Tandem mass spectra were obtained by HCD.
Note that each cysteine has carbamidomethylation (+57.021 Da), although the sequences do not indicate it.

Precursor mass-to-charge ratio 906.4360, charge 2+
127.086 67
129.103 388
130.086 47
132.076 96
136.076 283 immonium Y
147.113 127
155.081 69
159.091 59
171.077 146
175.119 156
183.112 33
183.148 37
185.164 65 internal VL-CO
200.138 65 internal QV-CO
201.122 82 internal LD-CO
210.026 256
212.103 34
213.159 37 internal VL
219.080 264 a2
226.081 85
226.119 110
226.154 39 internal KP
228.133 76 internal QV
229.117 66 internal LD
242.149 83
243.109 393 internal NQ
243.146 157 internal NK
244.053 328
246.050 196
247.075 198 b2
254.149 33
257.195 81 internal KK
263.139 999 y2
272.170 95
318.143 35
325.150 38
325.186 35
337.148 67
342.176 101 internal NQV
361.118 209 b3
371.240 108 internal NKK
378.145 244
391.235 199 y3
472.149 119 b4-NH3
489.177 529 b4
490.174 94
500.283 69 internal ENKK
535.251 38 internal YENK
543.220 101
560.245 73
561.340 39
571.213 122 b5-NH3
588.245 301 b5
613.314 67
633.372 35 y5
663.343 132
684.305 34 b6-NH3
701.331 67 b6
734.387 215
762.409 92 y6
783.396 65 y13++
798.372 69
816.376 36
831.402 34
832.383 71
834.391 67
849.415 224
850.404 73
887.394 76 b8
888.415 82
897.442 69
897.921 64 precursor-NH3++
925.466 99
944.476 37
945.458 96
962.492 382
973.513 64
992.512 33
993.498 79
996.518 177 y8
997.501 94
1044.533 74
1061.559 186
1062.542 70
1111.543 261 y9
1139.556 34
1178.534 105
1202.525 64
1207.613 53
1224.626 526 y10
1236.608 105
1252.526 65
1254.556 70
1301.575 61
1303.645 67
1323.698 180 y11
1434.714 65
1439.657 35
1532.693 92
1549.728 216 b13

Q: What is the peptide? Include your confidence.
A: DMNQVLDAYENKKPF - almost certain, 99%